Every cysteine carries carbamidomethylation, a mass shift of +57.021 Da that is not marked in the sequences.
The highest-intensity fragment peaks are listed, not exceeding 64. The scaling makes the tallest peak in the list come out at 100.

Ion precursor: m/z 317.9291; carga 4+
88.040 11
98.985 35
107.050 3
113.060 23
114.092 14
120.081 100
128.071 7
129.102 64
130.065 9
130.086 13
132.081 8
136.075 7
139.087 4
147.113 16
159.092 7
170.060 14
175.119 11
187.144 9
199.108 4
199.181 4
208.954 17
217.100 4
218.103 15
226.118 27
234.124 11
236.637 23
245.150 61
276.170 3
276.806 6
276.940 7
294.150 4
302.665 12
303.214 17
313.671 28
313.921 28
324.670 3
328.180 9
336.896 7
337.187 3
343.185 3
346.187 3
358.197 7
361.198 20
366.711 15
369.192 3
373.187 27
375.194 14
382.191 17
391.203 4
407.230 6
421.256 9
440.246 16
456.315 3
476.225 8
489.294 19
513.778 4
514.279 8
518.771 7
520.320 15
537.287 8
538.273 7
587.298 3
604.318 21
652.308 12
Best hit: KNFFKDWRK (99%)
Molecular formula: C61H89N17O13
Mass error: +3.7 ppm
Explained intensity: 61%
Source protein: DNA topoisomerase 1 (TOP1, P11387)
Position in protein: 276-284
Species: Homo sapiens
Neutral mass: 1267.687 Da
Residues the ladder does not order: K1-N2
Matched peaks:
88.040 → imm. D
120.081 → imm. F
129.102 → y1-H2O
130.086 → y1-NH3
147.113 → y1
159.092 → imm. W
226.118 → b2-NH3
236.637 → y3-NH3(2+)
245.150 → y3(2+)
276.170 → internal-FK
294.150 → y4-NH3(2+)
302.665 → y4(2+)
303.214 → y2
313.671 → prec-NH3(4+)
313.921 → prec-NH3(4+)+i
343.185 → internal-WR
358.197 → y5-NH3(2+)
366.711 → y5(2+)
373.187 → b3-NH3
382.191 → b6-NH3(2+)
440.246 → y6(2+)
489.294 → y3
513.778 → y7(2+)
537.287 → b4
587.298 → y4-NH3
604.318 → y4

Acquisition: The material is from Homo sapiens. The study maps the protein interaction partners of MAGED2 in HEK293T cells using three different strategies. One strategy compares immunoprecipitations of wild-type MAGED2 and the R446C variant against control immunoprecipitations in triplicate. Sample details: strain: HEK293T; material: cells. The protease here was trypsin. Which fragmentation method? HCD.